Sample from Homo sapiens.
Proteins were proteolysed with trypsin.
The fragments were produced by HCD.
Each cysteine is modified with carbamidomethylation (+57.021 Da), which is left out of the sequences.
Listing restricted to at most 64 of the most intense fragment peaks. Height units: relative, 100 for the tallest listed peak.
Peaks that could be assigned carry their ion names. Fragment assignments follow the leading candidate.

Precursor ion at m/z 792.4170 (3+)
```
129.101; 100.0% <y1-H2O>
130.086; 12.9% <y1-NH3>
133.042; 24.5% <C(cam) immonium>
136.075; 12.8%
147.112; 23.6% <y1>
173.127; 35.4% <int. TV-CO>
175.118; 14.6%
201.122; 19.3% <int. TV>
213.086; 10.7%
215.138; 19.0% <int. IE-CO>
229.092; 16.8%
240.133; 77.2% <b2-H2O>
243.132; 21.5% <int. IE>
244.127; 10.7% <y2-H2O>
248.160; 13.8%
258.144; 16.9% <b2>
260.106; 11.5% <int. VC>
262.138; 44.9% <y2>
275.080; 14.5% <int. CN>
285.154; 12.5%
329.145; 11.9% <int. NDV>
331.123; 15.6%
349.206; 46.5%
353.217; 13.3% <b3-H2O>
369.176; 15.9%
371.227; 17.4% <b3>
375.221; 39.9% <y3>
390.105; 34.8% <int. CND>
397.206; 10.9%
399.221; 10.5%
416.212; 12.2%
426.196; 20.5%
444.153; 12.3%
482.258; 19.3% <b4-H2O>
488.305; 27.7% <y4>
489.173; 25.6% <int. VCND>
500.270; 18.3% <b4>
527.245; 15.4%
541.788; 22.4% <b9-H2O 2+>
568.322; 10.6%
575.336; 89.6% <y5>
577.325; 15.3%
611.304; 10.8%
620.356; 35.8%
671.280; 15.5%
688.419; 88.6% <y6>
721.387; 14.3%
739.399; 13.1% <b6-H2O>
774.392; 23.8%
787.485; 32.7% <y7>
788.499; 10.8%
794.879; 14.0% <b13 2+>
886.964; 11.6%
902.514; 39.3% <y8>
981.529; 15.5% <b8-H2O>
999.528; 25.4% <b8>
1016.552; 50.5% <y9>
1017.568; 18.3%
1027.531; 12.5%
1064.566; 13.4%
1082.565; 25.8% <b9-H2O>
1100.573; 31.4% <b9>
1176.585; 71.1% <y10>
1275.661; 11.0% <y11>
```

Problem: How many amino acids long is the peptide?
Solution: A total of 20 residues.

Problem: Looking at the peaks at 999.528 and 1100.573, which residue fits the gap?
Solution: Here the gap is 101.045, a match for threonine (T) with its residue mass of 101.048.

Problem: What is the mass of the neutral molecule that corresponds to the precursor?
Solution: In daltons, 2374.229, from (m/z − 1.00728) × 3.

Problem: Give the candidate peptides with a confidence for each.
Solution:
#1 EKIEKELETVCNDVLSLLDK	firm, 99%

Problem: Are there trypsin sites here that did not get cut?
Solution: Uncut after K2 and K5; total 2.

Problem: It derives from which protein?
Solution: 14-3-3 protein eta (YWHAH, Q04917), residues 87 to 106.